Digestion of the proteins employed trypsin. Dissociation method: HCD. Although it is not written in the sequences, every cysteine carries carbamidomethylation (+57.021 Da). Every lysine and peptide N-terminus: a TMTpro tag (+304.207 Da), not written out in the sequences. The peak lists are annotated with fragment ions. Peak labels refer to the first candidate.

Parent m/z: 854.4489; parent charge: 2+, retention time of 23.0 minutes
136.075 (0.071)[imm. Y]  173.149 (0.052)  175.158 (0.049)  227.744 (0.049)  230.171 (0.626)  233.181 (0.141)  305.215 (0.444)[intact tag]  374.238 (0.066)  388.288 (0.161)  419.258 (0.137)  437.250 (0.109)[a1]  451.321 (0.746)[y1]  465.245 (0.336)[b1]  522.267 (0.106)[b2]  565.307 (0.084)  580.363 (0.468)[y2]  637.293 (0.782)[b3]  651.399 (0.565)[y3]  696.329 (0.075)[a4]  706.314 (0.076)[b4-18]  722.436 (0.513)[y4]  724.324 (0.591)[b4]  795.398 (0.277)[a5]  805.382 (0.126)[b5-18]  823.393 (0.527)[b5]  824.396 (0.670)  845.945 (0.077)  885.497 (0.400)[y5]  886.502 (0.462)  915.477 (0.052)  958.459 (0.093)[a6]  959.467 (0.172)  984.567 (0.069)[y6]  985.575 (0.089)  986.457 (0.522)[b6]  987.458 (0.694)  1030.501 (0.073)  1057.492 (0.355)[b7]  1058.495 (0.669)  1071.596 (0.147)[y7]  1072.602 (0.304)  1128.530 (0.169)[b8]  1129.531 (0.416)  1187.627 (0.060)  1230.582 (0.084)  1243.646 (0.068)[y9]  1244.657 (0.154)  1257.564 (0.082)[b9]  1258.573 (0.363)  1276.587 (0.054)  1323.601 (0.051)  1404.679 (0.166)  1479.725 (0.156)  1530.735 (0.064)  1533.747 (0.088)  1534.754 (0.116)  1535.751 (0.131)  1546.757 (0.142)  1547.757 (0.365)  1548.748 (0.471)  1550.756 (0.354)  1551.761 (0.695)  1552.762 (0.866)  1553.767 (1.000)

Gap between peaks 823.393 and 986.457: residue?
A gap of 163.064 fits tyrosine (Y), residue mass 163.063.

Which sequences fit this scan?
CGDSVYAAEK, firm

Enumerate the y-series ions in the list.
y1, y2, y3, y4, y5, y6, y7 and y9.

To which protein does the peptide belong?
Cysteine and glycine-rich protein 2 (CSRP2, Q16527), residues 122 to 131.

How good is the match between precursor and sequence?
Error in ppm: +2.2 (calculated m/z 854.4470).